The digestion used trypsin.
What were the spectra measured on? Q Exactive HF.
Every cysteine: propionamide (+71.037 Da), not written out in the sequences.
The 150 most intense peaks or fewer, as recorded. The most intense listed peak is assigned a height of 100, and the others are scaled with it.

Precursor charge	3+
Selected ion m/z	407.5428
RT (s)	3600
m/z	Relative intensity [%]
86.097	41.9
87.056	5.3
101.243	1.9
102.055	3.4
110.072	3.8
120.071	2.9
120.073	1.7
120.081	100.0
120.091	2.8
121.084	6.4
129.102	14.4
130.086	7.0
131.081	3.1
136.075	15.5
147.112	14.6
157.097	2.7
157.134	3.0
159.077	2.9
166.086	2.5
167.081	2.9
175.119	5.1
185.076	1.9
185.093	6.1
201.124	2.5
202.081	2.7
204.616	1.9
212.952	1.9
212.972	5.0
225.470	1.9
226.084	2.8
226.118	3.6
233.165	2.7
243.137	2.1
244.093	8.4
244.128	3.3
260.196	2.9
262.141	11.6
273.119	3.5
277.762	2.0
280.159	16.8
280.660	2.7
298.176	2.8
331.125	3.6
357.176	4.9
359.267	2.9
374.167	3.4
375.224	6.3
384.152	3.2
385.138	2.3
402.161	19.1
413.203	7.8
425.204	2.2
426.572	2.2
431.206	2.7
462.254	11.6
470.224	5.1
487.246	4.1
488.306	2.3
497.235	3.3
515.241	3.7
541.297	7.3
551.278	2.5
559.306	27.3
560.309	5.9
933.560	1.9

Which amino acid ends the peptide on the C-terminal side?
K, that is, lysine.

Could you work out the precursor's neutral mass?
The expression (m/z − 1.00728) × 3 evaluates to 1219.607 Da.

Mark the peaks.
147.112: y1; 262.141: y2; 375.224: y3; 462.254: y4; 559.306: y5; 280.159: y5++; 159.077: b2; 273.119: b3; 402.161: b4; 515.241: b5; 129.102: y1-H2O; 130.086: y1-NH3; 244.128: y2-H2O; 541.297: y5-H2O; 384.152: b4-H2O; 385.138: b4-NH3; 497.235: b5-H2O; 131.081: a2; 374.167: a4; 487.246: a5; 157.097: PS-CO internal; 167.081: PS-H2O internal; 185.093: PS internal; 201.124: SL internal; 202.081: SN internal; 226.084: NE-H2O internal; 244.093: NE internal; 298.176: PSL internal; 331.125: SNE internal; 357.176: NEI internal; 413.203: PSLD internal; 86.097: imm L/I; 87.056: imm N; 102.055: imm E; 120.081: imm F; 121.084: imm F iso1; 280.660: y5++ iso1; 560.309: y5 iso1

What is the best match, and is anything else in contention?
ASNEIFPSLDK, probability 0.99